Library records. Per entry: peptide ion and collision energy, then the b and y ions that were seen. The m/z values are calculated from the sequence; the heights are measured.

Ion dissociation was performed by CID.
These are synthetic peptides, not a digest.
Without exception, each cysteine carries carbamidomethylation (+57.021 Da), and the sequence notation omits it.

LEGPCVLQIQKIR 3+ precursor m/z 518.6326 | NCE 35
175.119 (1%) = y1
208.653 (1%) = y3 2+
243.134 (8%) = b2
272.682 (1%) = y4 2+
288.203 (1%) = y2
300.155 (1%) = b3
329.224 (1%) = y5 2+
393.253 (1%) = y6 2+
397.208 (1%) = b4
416.298 (1%) = y3
449.795 (1%) = y7 2+
499.329 (1%) = y8 2+
544.357 (1%) = y4
557.239 (1%) = b5
579.345 (1%) = y9 2+
627.871 (4%) = y10 2+
656.382 (100%) = y11 2+
690.389 (1%) = b12 2+
720.903 (6%) = y12 2+
769.391 (1%) = b7
785.499 (1%) = y6
897.450 (1%) = b8
898.583 (1%) = y7
997.652 (1%) = y8
1010.534 (1%) = b9
1138.593 (1%) = b10
1157.682 (1%) = y9
1266.688 (1%) = b11

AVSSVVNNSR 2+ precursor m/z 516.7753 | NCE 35
171.113 (8%) = b2
175.119 (2%) = y1
258.145 (5%) = b3
262.151 (6%) = y2
295.156 (1%) = y5 2+
345.177 (6%) = b4
376.194 (7%) = y3
388.206 (1%) = y7 2+
431.723 (47%) = y8 2+
444.245 (37%) = b5
481.257 (1%) = y9 2+
490.237 (30%) = y4
543.314 (11%) = b6
589.305 (100%) = y5
657.357 (2%) = b7
688.374 (9%) = y6
771.400 (3%) = b8
775.406 (9%) = y7
858.432 (1%) = b9
862.438 (33%) = y8
961.506 (1%) = y9

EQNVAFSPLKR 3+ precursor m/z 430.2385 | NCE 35
152.111 (1%) = y2 2+
175.119 (1%) = y1
208.653 (1%) = y3 2+
257.179 (1%) = y4 2+
258.108 (1%) = b2
300.695 (13%) = y5 2+
303.214 (1%) = y2
372.151 (1%) = b3
374.229 (17%) = y6 2+
409.748 (100%) = y7 2+
416.298 (1%) = y3
459.282 (4%) = y8 2+
471.220 (1%) = b4
513.351 (1%) = y4
516.303 (13%) = y9 2+
542.257 (1%) = b5
557.798 (1%) = b10 2+
580.333 (1%) = y10 2+
600.383 (1%) = y5
689.325 (1%) = b6
747.451 (1%) = y6
776.357 (1%) = b7
818.488 (1%) = y7
917.557 (1%) = y8

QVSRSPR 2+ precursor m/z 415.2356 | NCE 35
175.119 (80%) = y1
228.134 (22%) = b2
236.137 (1%) = b4 2+
258.156 (28%) = y4 2+
272.172 (89%) = y2
301.672 (19%) = y5 2+
315.166 (19%) = b3
328.180 (53%) = b6 2+
351.206 (30%) = y6 2+
359.204 (36%) = y3
471.267 (25%) = b4
515.305 (23%) = y4
558.299 (91%) = b5
602.337 (74%) = y5
655.352 (56%) = b6
701.405 (100%) = y6

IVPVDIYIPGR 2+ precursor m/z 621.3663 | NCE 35
175.119 (1%) = y1
213.160 (2%) = b2
232.140 (1%) = y2
310.213 (1%) = b3
329.193 (5%) = y3
409.281 (1%) = b4
417.229 (1%) = y7 2+
442.277 (3%) = y4
515.290 (100%) = y9 2+
524.308 (1%) = b5
564.824 (1%) = y10 2+
605.341 (3%) = y5
637.392 (2%) = b6
718.425 (1%) = y6
800.455 (2%) = b7
833.452 (2%) = y7
913.539 (5%) = b8
932.520 (1%) = y8
1010.592 (1%) = b9
1029.573 (11%) = y9
1067.614 (1%) = b10
1128.641 (1%) = y10

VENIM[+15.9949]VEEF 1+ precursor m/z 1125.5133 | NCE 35
343.161 (1%) = b3
424.171 (1%) = y3
456.245 (2%) = b4
523.240 (1%) = y4
603.281 (27%) = b5
670.275 (14%) = y5
702.349 (40%) = b6
783.359 (5%) = y6
831.392 (48%) = b7
897.402 (8%) = y7
960.434 (100%) = b8
1026.445 (2%) = y8

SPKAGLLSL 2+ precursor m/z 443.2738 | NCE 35
132.102 (9%) = y1
185.092 (4%) = b2
219.134 (59%) = y2
221.126 (1%) = b5 2+
313.187 (6%) = b3
332.218 (10%) = y3
334.211 (4%) = b7 2+
351.231 (1%) = y7 2+
377.727 (73%) = b8 2+
384.224 (9%) = b4
399.758 (10%) = y8 2+
441.246 (1%) = b5
502.324 (1%) = y5
554.330 (17%) = b6
573.361 (5%) = y6
667.414 (100%) = b7
701.456 (7%) = y7
754.446 (44%) = b8
798.508 (1%) = y8